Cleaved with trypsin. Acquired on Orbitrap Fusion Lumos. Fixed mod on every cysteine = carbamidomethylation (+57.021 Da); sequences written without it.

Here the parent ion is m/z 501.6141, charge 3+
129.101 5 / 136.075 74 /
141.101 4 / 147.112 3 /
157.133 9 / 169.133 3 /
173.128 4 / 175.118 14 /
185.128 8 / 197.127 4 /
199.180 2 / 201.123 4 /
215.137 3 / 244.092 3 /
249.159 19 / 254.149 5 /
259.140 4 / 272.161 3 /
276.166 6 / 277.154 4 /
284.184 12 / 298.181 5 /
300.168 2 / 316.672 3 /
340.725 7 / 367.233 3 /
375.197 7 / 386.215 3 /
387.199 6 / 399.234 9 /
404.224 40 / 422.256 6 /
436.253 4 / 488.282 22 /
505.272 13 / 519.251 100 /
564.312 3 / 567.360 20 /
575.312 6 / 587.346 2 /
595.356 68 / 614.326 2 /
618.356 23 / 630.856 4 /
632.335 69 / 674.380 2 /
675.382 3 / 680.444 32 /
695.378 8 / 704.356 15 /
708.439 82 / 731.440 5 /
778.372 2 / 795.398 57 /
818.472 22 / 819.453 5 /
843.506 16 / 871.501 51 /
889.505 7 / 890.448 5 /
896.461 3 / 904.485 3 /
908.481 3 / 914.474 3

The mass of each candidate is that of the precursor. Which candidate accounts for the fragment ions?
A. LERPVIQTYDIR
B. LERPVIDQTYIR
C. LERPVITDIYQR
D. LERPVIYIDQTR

Answer D: LERPVIYIDQTR. Matched b and y fragment ions: 9 for A, 9 for B, 9 for C and 16 for D.

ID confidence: confident, 99%
Identified fragments:
y(4)	519.251
b(6)	708.439
imm Y	136.075
y(5)	632.335
b(5)	595.356
y(6)	795.398
b(7)	871.501
y(3)	404.224
a(6)	680.444
a(5)	567.360
internal-IY-CO	249.159
a(7)	843.506
y(1)	175.118
b(3)	399.234
y(11)++	695.378
y(3)-NH3	387.199
y(2)	276.166
b(5)++	298.181
y(10)++	630.856
y(2)-NH3	259.140
internal-IY	277.154
internal-PV	197.127
b(7)++	436.253
internal-DQ	244.092
y(7)	908.481
internal-PV-CO	169.133
y(5)++	316.672
y(3)-H2O	386.215
a(2)	215.137
y(6)-NH3	778.372
y(5)-H2O	614.326